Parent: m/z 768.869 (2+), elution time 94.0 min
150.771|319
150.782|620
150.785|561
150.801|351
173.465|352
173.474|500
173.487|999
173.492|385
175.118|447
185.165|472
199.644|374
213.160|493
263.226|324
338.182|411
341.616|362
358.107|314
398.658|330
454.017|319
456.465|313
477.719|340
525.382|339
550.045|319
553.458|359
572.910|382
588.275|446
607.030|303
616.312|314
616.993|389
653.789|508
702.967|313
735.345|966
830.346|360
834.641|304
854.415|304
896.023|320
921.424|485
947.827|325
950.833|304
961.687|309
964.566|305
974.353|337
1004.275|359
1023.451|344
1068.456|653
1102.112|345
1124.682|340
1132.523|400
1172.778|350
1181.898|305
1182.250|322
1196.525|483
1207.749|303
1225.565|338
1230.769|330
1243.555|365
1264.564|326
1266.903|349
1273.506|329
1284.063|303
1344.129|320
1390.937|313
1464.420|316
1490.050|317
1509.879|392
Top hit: VLQQM[Oxidation]WFSYYR (99%)
Formula: C73H101N17O18S | Theoretical neutral mass: 1535.7231 Da | Bond coverage: 8 of 10 | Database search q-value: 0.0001 | Protein's organism: Chlamydomonas reinhardtii | Measured neutral mass: 1535.723 Da
Fragment assignments:
150.771|319 (unknown)
150.782|620 (unknown)
150.785|561 (unknown)
150.801|351 (unknown)
173.465|352 (unknown)
173.474|500 (unknown)
173.487|999 (unknown)
173.492|385 (unknown)
175.118|447 (y1+)
185.165|472 (a2+)
199.644|374 (unknown)
213.160|493 (b2+)
263.226|324 (unknown)
338.182|411 (y2+)
341.616|362 (unknown)
358.107|314 (unknown)
398.658|330 (unknown)
454.017|319 (unknown)
456.465|313 (unknown)
477.719|340 (unknown)
525.382|339 (unknown)
550.045|319 (unknown)
553.458|359 (unknown)
572.910|382 (unknown)
588.275|446 (y4+)
607.030|303 (unknown)
616.312|314 (b5+)
616.993|389 (unknown)
653.789|508 (y9-H2O++)
702.967|313 (unknown)
735.345|966 (y5+)
830.346|360 (unknown)
834.641|304 (unknown)
854.415|304 (unknown)
896.023|320 (unknown)
921.424|485 (y6+)
947.827|325 (unknown)
950.833|304 (unknown)
961.687|309 (unknown)
964.566|305 (unknown)
974.353|337 (unknown)
1004.275|359 (unknown)
1023.451|344 (unknown)
1068.456|653 (y7+)
1102.112|345 (unknown)
1124.682|340 (unknown)
1132.523|400 (y8-CH4SO+)
1172.778|350 (unknown)
1181.898|305 (unknown)
1182.250|322 (unknown)
1196.525|483 (y8+)
1207.749|303 (unknown)
1225.565|338 (unknown)
1230.769|330 (unknown)
1243.555|365 (unknown)
1264.564|326 (unknown)
1266.903|349 (unknown)
1273.506|329 (unknown)
1284.063|303 (unknown)
1344.129|320 (unknown)
1390.937|313 (unknown)
1464.420|316 (unknown)
1490.050|317 (unknown)
1509.879|392 (unknown)

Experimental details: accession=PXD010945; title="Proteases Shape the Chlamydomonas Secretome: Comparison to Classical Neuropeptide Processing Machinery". The biological material was derived from Chlamydomonas reinhardtii. Experimental condition: material: soluble secretome of mating gametes; extract: SDS-PAGE gel slice, tryptic digest. Proteolysis was carried out with trypsin. MS/MS acquired on Orbitrap Fusion.